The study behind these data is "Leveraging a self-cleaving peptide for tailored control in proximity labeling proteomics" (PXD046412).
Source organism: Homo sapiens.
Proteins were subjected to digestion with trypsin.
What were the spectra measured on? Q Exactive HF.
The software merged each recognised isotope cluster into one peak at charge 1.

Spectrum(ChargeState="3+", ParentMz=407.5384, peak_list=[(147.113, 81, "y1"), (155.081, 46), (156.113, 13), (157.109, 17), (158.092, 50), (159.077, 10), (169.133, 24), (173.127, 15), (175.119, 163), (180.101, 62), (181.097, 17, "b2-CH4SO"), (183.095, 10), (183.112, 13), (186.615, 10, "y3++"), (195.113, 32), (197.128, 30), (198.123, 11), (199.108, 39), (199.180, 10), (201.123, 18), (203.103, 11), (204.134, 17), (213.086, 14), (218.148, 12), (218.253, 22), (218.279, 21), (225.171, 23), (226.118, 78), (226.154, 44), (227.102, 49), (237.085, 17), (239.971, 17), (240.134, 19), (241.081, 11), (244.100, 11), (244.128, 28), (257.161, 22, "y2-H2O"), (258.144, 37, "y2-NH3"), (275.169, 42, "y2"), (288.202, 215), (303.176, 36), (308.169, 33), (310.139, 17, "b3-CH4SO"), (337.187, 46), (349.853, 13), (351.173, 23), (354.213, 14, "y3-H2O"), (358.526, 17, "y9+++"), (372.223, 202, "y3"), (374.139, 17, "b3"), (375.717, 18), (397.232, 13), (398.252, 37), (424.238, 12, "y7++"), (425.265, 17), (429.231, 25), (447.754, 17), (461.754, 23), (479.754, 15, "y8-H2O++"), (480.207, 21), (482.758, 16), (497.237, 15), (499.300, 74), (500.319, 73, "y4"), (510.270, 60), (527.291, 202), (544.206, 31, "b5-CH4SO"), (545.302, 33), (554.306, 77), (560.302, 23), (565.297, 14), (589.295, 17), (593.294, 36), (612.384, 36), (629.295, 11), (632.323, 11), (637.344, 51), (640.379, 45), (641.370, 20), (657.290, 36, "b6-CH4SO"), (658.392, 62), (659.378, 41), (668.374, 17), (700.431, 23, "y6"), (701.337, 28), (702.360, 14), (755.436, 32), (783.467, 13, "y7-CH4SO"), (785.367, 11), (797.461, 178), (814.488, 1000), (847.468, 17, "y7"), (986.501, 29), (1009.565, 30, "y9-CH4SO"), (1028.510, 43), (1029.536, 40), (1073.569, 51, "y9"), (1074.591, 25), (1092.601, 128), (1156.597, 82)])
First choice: M(ox)PEM(ox)SIKPQK
ID confidence: fairly high, 90%
Next best: none close
Modifications: oxidation on M1 and oxidation on M4; Intensity explained: 16%; Neutral mass: 1219.593 Da